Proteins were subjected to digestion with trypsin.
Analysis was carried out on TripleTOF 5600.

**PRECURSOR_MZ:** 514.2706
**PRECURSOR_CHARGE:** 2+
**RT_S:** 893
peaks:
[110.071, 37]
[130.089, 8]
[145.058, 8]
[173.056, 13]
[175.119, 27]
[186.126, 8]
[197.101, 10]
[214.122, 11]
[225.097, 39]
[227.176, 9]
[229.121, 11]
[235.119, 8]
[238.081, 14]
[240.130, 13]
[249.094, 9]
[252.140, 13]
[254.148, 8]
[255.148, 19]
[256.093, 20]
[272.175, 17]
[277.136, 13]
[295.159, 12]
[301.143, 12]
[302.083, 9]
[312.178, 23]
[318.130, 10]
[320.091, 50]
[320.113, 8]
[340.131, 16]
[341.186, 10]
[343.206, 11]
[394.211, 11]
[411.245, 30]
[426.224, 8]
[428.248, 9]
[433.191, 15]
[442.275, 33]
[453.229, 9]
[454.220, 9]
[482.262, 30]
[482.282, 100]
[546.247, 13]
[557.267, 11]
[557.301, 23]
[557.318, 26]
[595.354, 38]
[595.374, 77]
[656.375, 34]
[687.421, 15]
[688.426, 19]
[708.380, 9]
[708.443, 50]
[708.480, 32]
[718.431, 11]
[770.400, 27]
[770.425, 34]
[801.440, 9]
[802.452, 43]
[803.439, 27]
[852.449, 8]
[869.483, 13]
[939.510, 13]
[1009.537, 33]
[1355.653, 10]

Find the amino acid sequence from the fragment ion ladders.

Precursor (2+) at m/z 514.2706: neutral mass 1026.527 Da.

Series: y; read from: C-terminus; start: water plus a proton (19.018):
y1 175.119: +156.101 = R
y2 312.178: +137.059 = H
y3 411.245: +99.067 = V
y4 482.282: +71.037 = A
y5 595.374: +113.092 = L/I
y6 708.443: +113.069 = L/I
Last y -> MH+ (whole peptide): 319.09 = an unassigned stretch

For the b series, read from the N-terminus and start from a proton (1.007):
b2 173.056: +172.049 = maybe D + G; order not shown
b3 320.091: +147.035 = M(+15.99)

These singly charged ions give only part of the sequence: [172.049]M(ox)LLAVHR. Leu and Ile weigh the same, so both are written L.

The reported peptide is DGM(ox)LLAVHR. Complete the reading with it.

Gap 172.049 -> DG (172.048)
Its calculated mass is 1026.528 Da, and the precursor gives 1026.527.

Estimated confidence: secure
Peak annotations: 110.07 = imm. H, 145.06 = a2, 173.06 = b2, 175.12 = y1, 256.09 = b3-64, 302.08 = b3-18, 312.18 = y2, 320.09 = b3, 411.25 = y3, 428.25 = y7^2, 482.26 = b5-64, 482.28 = y4, 595.37 = y5, 708.44 = y6